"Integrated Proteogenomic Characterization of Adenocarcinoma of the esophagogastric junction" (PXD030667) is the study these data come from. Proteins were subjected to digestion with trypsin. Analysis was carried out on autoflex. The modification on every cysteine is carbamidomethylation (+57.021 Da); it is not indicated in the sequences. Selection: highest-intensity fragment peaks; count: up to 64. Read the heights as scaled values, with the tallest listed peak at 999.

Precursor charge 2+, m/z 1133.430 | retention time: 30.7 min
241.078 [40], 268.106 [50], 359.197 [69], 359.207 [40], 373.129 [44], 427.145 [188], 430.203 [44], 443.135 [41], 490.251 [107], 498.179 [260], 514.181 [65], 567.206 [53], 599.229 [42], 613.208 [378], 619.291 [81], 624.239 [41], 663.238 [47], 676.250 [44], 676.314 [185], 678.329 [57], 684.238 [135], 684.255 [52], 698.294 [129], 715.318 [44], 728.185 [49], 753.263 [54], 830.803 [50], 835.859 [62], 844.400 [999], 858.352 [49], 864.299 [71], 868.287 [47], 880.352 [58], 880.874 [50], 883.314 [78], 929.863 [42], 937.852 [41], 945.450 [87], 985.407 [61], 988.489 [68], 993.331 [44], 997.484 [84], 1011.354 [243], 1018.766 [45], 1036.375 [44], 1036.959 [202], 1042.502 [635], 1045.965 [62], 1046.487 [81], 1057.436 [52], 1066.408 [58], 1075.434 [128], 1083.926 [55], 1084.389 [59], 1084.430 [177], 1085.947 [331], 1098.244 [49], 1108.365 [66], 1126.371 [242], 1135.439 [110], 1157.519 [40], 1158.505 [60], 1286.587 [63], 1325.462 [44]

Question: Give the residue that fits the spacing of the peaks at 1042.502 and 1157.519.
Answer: A difference of 115.017 is observed; it matches aspartate (D), residue mass 115.027.

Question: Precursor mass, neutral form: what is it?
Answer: Evaluating 2 × (m/z − 1.00728) gives 2264.845 Da.

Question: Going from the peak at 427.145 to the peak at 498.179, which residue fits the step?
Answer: Between the peaks lies a gap of 71.034, matching alanine (A), for which the residue mass is 71.037.

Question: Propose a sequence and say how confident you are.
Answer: [-17.0265]-QEEGADAS[+79.9663]EEDPTPAGEEDVK
Confidence in the match: 99%

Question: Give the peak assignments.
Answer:
  490.251 y4
  619.291 y5
  676.314 y6
  844.400 y8
  945.450 y9
  1042.502 y10
  1157.519 y11
  1286.587 y12
  241.078 b2
  427.145 b4
  498.179 b5
  613.208 b6
  684.255 b7
  835.859 y16-H3PO4^2
  753.263 b8-H3PO4
  1011.354 b10-H3PO4
  1126.371 b11-H3PO4
  1084.430 precursor-H3PO4^2
  599.229 internal-PAGEED

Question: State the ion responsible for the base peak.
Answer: You are looking at y8 at m/z 844.400, which corresponds to the last 8 residues (PAGEEDVK), charge 1+.